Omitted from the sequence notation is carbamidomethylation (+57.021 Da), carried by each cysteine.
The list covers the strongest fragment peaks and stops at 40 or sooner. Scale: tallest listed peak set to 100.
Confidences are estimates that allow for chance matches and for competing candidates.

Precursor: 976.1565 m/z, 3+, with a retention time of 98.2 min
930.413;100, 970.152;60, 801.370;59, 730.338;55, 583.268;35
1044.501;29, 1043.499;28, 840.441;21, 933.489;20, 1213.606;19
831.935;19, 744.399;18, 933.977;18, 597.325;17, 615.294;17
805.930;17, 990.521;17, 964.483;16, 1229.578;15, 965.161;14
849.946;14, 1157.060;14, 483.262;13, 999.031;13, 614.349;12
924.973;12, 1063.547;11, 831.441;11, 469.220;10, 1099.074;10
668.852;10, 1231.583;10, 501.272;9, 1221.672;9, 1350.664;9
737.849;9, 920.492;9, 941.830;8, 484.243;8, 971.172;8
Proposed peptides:
1. QTASLIFLHGLGDVGTSWLEAFNMYR	90%
Formula: C134H200N34O38S; Explained intensity: 84%; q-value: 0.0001; Precursor neutral mass: 2925.448 Da; Order not fixed by the main ion series: Q1-L5, F7-V14, G15-T16, M24-R26
Identified fragments: 469.22 -> y3, 583.27 -> y4, 730.34 -> y5, 801.37 -> y6, 930.41 -> y7, 1043.50 -> y8, 1229.58 -> y9, 615.29 -> y9(2+), 737.85 -> y12(2+), 1157.06 -> y20(2+), 1213.61 -> y21(2+), 501.27 -> b5, 614.35 -> b6, 805.93 -> b16(2+), 999.03 -> b19(2+), 1063.55 -> b20(2+), 1099.07 -> b21(2+), 483.26 -> b5-H2O, 484.24 -> b5-NH3, 597.33 -> b6-NH3, 744.40 -> b7-NH3, 1221.67 -> b12-NH3, 668.85 -> b13-NH3(2+), 840.44 -> b17-H2O(2+), 933.49 -> b18-H2O(2+), 933.98 -> b18-NH3(2+), 990.52 -> b19-NH3(2+), 970.15 -> precursor-H2O(3+), 1044.50 -> y8+i

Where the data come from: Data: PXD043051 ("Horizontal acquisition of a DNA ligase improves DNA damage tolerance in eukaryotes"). The sample was taken from Adineta vaga. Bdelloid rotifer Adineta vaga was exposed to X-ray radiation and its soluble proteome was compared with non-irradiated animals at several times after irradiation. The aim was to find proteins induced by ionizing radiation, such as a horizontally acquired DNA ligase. Recorded for this sample: material: whole animal soluble protein extract. Cleavage enzyme: trypsin. The instrument in this experiment was timsTOF Pro.